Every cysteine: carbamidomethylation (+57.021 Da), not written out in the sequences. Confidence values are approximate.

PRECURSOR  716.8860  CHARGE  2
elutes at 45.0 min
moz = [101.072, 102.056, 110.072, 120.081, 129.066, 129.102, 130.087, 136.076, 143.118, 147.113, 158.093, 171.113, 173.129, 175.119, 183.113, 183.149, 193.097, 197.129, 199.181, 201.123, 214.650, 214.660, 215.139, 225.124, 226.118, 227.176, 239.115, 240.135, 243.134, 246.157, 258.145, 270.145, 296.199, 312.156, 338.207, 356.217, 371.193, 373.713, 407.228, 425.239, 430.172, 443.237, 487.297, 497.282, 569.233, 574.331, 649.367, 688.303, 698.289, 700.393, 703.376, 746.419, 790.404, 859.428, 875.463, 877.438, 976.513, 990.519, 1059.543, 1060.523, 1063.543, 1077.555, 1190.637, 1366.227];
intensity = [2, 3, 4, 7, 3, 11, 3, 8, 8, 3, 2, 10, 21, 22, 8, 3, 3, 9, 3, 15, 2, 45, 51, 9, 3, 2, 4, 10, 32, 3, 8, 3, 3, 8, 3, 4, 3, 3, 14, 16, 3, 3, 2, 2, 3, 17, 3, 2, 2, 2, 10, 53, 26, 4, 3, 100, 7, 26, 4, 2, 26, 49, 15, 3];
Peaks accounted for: y1 +R = 175.119; y2 +A = 246.157; y4 +LQ = 487.297; y5 +S = 574.331; y6 +E = 703.376; y7 +S = 790.404; y8 +S = 877.438; y9 +I = 990.519; y10 +S = 1077.555; y11 +L = 1190.637; b2 +EL = 243.134; b3 +L = 356.217; y1-NH3 = 158.093; y10-NH3 = 1060.523; b2-H2O = 225.124; b3-H2O = 338.207; b4-H2O = 425.239; a1 = 102.056; a2 = 215.139; int. LS-CO = 173.129; int. LS-H2O = 183.113; int. LL-CO = 199.181; int. LS = 201.123; int. LL = 227.176; imm. Q = 101.072
Best hit: ELLSISSESLQAR
Probability correct: 0.99
Elemental formula: C60H105N17O23
Calculated monoisotopic mass: 1431.7569 Da
Bonds covered: 10 of 12
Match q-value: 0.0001
Protein: Suppressor of IKBKE 1 (SIKE1, Q9BRV8)
Position in protein: 182-194
Protein's organism: Homo sapiens
Precursor neutral mass: 1431.757 Da
Likely interfering peptide: AVSISTEPPTYLR (2+), giving b2 = 171.113; b3 = 258.145; y5 = 649.367; y6 = 746.419; y7 = 875.463; y8 = 976.513; y9 = 1063.543

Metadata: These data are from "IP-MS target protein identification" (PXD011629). Recorded for this sample: material: SDS-PAGE gel band of immunoprecipitate; treatment: immunoprecipitation with monoclonal antibody; extract: antibody pull-down, in-gel digest. The proteins had been digested by trypsin. Note that fragmentation was by HCD.